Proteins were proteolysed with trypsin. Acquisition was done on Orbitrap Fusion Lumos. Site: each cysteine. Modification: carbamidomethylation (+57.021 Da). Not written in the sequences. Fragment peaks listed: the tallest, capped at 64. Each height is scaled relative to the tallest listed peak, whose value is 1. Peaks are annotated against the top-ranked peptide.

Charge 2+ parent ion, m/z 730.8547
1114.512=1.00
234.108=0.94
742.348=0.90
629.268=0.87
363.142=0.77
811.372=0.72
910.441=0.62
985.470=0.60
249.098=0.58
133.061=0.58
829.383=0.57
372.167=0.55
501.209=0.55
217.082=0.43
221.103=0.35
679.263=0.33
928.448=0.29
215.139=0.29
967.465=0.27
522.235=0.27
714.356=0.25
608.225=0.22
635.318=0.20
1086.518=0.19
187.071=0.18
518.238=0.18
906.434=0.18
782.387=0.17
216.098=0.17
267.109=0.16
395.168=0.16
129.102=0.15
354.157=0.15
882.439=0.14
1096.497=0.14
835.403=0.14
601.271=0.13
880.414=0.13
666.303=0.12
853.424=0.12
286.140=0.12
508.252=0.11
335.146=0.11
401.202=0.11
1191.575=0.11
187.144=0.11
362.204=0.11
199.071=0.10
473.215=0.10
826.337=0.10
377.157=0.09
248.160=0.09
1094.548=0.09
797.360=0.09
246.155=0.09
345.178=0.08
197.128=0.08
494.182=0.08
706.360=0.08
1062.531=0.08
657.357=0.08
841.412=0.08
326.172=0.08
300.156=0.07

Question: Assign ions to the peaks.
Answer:
| m/z | ion |
|---|---|
| 133.061 | y1 |
| 187.071 | internal GE |
| 187.144 | internal IT-CO |
| 197.128 | internal IT-H2O |
| 215.139 | internal IT |
| 216.098 | y2-H2O |
| 217.082 | y2-NH3 |
| 234.108 | y2 |
| 249.098 | internal HE-H2O |
| 267.109 | internal HE |
| 286.140 | internal VGE |
| 300.156 | internal GEI |
| 354.157 | b3-H2O |
| 372.167 | b3 |
| 377.157 | internal HEQ-H2O |
| 395.168 | internal HEQ |
| 401.202 | internal GEIT |
| 473.215 | a4 |
| 501.209 | b4 |
| 508.252 | internal HEQL |
| 601.271 | a5 |
| 629.268 | b5 |
| 714.356 | a6 |
| 742.348 | b6 |
| 811.372 | b7-H2O |
| 829.383 | b7 |
| 910.441 | b8-H2O |
| 928.448 | b8 |
| 967.465 | b9-H2O |
| 985.470 | b9 |
| 1086.518 | a10 |
| 1096.497 | b10-H2O |
| 1114.512 | b10 |

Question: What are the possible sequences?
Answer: AYHEQLSVGEITN (confidence 99%)